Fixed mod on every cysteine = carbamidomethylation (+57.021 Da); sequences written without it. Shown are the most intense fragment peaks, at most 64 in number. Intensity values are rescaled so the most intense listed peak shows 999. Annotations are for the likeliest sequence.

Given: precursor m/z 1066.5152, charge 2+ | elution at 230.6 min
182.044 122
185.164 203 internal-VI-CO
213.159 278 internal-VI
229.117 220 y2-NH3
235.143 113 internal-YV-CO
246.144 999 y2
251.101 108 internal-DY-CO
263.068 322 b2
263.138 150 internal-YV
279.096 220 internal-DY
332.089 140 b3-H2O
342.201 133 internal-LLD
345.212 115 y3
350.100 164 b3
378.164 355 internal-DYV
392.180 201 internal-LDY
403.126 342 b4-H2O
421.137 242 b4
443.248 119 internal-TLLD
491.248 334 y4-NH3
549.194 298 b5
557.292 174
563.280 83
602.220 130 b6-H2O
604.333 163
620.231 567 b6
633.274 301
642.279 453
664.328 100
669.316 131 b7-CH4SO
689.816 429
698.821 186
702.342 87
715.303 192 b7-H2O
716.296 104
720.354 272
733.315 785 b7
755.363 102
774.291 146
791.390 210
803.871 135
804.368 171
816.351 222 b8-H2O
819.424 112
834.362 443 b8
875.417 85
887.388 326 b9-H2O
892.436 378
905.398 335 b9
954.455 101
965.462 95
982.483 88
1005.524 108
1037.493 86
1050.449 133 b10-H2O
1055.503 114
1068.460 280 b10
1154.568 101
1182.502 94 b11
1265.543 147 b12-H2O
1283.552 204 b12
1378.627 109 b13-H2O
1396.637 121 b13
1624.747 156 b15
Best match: DM[Oxidation]SAQALTAYNTLLDYVIN
Confidence in the match: very strong, 99%
Could also be: n/a
PTMs: oxidation on M2
Theoretical neutral mass: 2131.0143 Da
Error: +0.7 ppm
Bonds covered: 15 of 18
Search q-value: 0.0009
Residues the ladder does not order: D1-M2, L14-D15, I18-N19

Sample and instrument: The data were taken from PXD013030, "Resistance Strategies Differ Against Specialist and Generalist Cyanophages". Recorded for this sample: organism: Synechococcus; treatment: cyanophage infection. Enzymatic digestion was performed using trypsin. Instrument = Q Exactive; fragmentation = HCD.